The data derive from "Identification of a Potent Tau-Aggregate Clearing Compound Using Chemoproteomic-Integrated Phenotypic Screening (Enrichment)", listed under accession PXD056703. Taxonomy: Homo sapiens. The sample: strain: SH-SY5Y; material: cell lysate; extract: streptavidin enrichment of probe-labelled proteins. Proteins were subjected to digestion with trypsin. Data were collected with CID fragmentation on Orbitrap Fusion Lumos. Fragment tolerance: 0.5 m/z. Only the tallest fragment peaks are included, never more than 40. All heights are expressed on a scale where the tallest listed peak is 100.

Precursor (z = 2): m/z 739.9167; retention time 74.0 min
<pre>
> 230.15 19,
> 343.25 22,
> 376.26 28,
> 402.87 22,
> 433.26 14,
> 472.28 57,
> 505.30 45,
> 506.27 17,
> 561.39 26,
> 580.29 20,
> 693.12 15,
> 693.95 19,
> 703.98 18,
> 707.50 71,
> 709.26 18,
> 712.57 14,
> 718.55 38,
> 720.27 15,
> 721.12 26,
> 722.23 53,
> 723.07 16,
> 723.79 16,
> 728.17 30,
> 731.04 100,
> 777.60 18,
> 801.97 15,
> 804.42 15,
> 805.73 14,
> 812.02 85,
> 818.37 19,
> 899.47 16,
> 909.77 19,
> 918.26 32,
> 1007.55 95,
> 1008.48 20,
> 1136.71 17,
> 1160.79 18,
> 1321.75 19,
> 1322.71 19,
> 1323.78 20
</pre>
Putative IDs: {"(+229.16)-LEPNSEFGK(+229.16)": 0.99}
Modified residues: a TMT 6/10/11-plex tag on the N-terminus and a TMT 6/10/11-plex tag on K9 | Molecular formula: C61[13C]8H109N13[15N]2O20 | Bonds covered: 6 of 8 | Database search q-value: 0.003 | Source protein: Protein PRR14L (PRR14L, Q5THK1) | Residues: 1202-1210 | Protein's organism: Homo sapiens | Precursor neutral mass: 1477.819 Da | Order taken from the database: P3-S5
Peak annotations: 376.26 [y1+], 433.26 [y2+], 580.29 [y3+], 709.26 [y4+], 1007.55 [y7+], 1136.71 [y8+], 343.25 [b1+], 472.28 [b2+], 899.47 [b6+], 731.04 [p-H2O++], 1008.48 [y7+ iso1]